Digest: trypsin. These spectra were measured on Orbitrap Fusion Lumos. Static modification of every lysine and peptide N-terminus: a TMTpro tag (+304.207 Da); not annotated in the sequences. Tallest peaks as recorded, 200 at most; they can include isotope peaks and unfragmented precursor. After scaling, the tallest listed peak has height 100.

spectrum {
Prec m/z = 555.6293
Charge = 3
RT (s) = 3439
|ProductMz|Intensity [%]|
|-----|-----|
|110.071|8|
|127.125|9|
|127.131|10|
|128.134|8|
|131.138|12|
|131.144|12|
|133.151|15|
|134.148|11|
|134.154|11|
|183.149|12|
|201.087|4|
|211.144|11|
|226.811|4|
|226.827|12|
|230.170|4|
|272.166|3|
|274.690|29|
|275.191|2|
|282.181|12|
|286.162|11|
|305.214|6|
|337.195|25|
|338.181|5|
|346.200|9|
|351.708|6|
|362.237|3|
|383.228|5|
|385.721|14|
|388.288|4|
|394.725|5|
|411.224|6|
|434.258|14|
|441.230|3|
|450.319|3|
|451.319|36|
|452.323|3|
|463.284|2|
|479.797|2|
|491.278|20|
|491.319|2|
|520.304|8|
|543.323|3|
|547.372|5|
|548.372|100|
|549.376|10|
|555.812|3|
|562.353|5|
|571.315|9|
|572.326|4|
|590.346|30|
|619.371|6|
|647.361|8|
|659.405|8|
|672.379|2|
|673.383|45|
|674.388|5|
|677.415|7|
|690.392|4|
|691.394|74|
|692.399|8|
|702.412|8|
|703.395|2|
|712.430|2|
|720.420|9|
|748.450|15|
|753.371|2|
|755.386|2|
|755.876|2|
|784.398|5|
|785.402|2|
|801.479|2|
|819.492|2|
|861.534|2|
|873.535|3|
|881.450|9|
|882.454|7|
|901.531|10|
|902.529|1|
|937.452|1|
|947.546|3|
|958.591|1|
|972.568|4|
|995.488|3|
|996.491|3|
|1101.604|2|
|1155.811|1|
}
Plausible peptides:
#1 EHVNPGFLEYR, very likely, 90%
Mods: only the fixed ones; Formula: C70[13C]7H114N18[15N]2O21; Share of listed intensity explained: 21%; Cleavages seen: 6 of 10; Residues the ladder does not order: G6-E9, Y10-R11
Fragment ions: 133.151 reporter ion, 434.258 b1, 131.138 reporter ion, 131.144 reporter ion, 286.162 b2(2+), 134.154 reporter ion, 134.148 reporter ion, 127.131 reporter ion, 571.315 b2, 127.125 reporter ion, 881.450 y7, 128.134 reporter ion, 110.071 imm(H), 882.454 y7 isotope, 305.214 tag ion, 338.181 y2, 784.398 y6, 995.488 y8, 543.323 a2, 996.491 y8 isotope, 441.230 y7(2+), 785.402 y6 isotope